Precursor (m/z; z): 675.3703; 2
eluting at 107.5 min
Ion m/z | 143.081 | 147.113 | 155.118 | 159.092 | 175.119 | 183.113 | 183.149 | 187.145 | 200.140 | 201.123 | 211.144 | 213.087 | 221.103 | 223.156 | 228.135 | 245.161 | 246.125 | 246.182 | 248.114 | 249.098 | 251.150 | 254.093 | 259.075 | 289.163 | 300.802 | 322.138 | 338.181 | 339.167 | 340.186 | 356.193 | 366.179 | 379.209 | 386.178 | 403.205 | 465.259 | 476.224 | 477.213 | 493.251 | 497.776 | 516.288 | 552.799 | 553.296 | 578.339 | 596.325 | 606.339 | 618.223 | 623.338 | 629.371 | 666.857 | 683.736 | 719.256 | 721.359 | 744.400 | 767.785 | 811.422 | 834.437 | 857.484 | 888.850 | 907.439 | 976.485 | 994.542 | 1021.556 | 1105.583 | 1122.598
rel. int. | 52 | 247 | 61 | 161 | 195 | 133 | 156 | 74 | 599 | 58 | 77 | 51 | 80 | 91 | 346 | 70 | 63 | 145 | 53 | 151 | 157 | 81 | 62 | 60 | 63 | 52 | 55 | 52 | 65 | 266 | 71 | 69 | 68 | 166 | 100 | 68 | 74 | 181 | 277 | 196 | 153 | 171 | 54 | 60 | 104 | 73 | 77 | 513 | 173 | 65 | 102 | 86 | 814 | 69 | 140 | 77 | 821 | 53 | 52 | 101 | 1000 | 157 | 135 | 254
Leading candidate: NLQHLDLLNNR
Conf.: 99%
Formula: C57H96N20O18 | Theoretical neutral mass: 1348.7211 Da | Error: +3.6 ppm | Bonds covered: 9 of 10 | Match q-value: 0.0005 | Species: Rattus norvegicus | Peptide ends: one end was not made by the enzyme | Order not shown by the fragments: N1-L2
Fragment matches: y(1) = 175.119, a(2) = 200.140, internal-HL-CO = 223.156, b(2) = 228.135, internal-HL = 251.150, y(2) = 289.163, b(3)-H2O = 338.181, b(3)-NH3 = 339.167, b(3) = 356.193, internal-HLD = 366.179, internal-LQH = 379.209, y(3)-NH3 = 386.178, y(3) = 403.205, b(8)-H2O++ = 465.259, b(4)-NH3 = 476.224, b(4) = 493.251, y(8)++ = 497.776, y(4) = 516.288, y(9)-H2O++ = 552.799, y(9)-NH3++ = 553.296, a(5) = 578.339, b(5) = 606.339, y(5) = 629.371, parent-NH3++ = 666.857, b(6) = 721.359, y(6) = 744.400, b(7) = 834.437, y(7) = 857.484, y(8) = 994.542, y(9)-NH3 = 1105.583, y(9) = 1122.598

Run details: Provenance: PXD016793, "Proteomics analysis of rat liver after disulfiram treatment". The sample analysed here came from Rattus norvegicus. The study asks how long-term dietary disulfiram changes the liver proteome in relation to its anti-obesity effects. Male Sprague-Dawley rats were fed standard diet alone or supplemented with a low or high dose of disulfiram for 12 weeks (8 per group). Livers were analysed by label-free proteomics. Sample conditions: strain: Sprague-Dawley; material: liver; treatment: disulfiram; dose: 100 mg/kg body weight; medium: standard diet; time: 12 weeks. The sample was digested using trypsin. The mass spectrometer used was Q Exactive, with HCD as the fragmentation method.